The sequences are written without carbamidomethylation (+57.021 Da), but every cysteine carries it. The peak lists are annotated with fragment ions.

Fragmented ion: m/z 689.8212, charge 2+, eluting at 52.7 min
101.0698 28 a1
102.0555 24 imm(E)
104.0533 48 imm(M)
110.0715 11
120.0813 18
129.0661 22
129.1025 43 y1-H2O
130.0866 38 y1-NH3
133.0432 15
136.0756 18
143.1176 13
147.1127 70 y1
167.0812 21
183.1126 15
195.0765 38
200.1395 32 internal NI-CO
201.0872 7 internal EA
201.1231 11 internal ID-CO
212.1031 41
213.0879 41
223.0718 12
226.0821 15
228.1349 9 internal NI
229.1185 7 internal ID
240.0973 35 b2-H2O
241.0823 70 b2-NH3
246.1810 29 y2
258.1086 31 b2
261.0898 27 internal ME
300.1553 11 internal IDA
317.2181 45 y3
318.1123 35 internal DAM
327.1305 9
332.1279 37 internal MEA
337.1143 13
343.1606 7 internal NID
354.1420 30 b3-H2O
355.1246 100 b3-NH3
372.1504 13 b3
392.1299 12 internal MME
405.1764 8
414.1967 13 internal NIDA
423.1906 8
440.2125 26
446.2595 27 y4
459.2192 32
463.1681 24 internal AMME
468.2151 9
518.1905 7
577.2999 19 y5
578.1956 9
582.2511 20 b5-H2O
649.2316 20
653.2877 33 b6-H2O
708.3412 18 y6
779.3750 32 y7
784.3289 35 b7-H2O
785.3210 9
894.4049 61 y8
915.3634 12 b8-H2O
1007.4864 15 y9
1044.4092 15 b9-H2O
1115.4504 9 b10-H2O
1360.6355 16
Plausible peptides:
  QENIDAMMEAVK | 99%
Chemical formula: C56H95N15O21S2 | Calculated monoisotopic mass: 1377.6268 Da | Intensity explained: 72% | Bond coverage: 10 of 11 | Observed mass: 1377.628 Da | Residues the ladder does not order: Q1-E2

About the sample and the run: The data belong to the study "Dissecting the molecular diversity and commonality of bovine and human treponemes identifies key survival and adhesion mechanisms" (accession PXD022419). Sample conditions: material: cell pellet. Digestion was done with trypsin. MS/MS acquired on Q Exactive.